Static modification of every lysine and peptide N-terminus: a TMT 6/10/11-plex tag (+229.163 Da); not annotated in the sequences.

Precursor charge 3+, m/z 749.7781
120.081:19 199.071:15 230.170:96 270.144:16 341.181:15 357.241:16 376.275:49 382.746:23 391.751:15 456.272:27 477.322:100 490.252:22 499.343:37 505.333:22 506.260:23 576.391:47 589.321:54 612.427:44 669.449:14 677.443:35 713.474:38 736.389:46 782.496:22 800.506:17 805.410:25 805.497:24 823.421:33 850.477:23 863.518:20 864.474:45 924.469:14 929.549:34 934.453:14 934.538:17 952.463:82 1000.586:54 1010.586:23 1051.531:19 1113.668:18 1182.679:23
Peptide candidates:
1) VAVLTSEALSLEQTVTK (99%)
Modified residues: only the fixed ones; Precursor mass error: -0.6 ppm; Matched intensity: 49%; Cleavages seen: 13 of 16; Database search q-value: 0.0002; Protein: Protein Obscurin (Obsc, A8DYP0); Protein's organism: Drosophila melanogaster; Measured neutral mass: 2246.312 Da
Fragment assignments:
230.170 → cleaved tag
376.275 → y1
477.322 → y2
499.343 → b3
576.391 → y3
612.427 → b4
677.443 → y4
713.474 → b5
782.496 → b6-H2O
800.506 → b6
805.497 → y5
929.549 → b7
934.538 → y6
1000.586 → b8
1113.668 → b9

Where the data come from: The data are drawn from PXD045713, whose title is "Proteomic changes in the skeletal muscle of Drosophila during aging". Taxon: Drosophila melanogaster. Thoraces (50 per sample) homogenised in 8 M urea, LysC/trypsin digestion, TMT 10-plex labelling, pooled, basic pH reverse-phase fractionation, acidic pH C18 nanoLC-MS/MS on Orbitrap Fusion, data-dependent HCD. Experimental condition: run type: fraction series; strain: w1118; material: thorax (skeletal muscle), male; mixed conditions: age 1 week and 8 weeks; fraction: 1. Digestion: trypsin. MS instrument: Orbitrap Fusion | fragmentation: HCD.